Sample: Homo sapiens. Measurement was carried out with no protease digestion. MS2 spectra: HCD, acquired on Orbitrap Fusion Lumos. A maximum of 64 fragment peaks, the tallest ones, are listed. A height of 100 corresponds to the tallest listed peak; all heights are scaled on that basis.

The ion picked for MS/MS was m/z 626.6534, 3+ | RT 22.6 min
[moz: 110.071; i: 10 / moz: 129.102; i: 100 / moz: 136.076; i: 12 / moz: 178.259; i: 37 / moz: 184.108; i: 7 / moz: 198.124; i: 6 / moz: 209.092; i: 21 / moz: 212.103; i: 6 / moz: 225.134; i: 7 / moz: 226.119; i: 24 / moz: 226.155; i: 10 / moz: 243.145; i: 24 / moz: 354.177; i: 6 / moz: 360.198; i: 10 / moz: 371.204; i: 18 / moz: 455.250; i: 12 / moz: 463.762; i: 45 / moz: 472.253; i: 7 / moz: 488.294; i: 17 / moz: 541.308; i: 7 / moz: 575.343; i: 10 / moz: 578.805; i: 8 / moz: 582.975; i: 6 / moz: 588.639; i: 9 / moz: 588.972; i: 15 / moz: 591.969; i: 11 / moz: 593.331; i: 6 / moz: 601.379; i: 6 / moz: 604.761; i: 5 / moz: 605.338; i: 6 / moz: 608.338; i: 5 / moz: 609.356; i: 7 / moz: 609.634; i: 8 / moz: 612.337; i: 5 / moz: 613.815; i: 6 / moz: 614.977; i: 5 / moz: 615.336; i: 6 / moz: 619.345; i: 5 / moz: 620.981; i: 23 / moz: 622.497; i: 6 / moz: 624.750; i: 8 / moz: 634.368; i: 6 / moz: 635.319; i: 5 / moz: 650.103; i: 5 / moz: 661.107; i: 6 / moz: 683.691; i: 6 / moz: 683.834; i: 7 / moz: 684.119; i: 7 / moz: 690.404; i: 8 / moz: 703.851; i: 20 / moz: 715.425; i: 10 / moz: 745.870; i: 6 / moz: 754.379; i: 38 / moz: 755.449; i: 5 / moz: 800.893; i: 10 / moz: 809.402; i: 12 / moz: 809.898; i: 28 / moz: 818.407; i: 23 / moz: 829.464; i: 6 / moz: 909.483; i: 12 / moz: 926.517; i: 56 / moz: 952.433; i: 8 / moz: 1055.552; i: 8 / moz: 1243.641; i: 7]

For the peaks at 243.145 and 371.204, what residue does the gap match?
They sit 128.059 apart, and that matches glutamine (Q) (residue mass 128.059).

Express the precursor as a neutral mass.
1876.938 Da, where the mass equals 3 times (m/z − 1.00728).

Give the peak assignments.
136.08 (imm(Y)), 184.11 (PN-CO internal), 212.10 (PN internal), 225.13 (b2-H2O), 226.12 (b2-NH3), 243.15 (b2), 354.18 (b3-NH3), 360.20 (y3), 371.20 (b3), 455.25 (y8-NH3++), 463.76 (y8++), 472.25 (b4), 488.29 (y4), 578.81 (y10++), 588.64 (y15+++), 588.97 (y15+++ isotope), 601.38 (y5), 613.82 (y11-NH3++), 620.98 (precursor-NH3+++), 635.32 (b5), 703.85 (y12++), 715.43 (y6), 745.87 (y13-NH3++), 754.38 (y13++), 809.40 (y14-H2O++), 809.90 (y14-NH3++), 818.41 (y14++), 829.46 (y7), 909.48 (y8-NH3), 926.52 (y8), 952.43 (b8), 1055.55 (y9), 1243.64 (y11)

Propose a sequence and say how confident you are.
NKQTYSTEPNNLKARN
Reliability: almost certain, 99%